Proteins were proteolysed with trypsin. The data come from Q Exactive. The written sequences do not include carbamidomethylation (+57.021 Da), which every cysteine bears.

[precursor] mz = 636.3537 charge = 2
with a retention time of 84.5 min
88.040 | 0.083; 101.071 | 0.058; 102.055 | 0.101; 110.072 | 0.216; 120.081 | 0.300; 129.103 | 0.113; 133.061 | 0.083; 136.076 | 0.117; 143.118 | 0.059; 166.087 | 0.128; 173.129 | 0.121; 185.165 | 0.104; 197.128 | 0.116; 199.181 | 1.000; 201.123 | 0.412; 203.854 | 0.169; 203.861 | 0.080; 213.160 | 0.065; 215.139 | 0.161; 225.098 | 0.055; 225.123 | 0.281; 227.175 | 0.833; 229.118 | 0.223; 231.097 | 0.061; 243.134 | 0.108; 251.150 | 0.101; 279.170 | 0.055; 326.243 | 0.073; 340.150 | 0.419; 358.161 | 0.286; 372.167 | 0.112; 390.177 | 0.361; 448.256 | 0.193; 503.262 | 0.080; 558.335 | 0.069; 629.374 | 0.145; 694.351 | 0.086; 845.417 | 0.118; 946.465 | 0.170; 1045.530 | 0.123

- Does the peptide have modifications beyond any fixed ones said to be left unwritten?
  None.

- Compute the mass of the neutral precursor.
  The neutral mass is 1270.693 Da, from (m/z − 1.00728) × 2.

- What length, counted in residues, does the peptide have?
  Its length is 12 residues.

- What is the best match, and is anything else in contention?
  ILVTGADVLHSF [99%]

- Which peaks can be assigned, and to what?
  y1 166.087
y3 390.177
y4 503.262
y8 845.417
y9 946.465
y10 1045.530
b2 227.175
b3 326.243
y3-H2O 372.167
a2 199.181
int. VT-CO 173.129
int. LV-CO 185.165
int. VT 201.123
int. LV 213.160
int. HS 225.098
int. LH 251.150
immonium D 88.040
immonium H 110.072
immonium F 120.081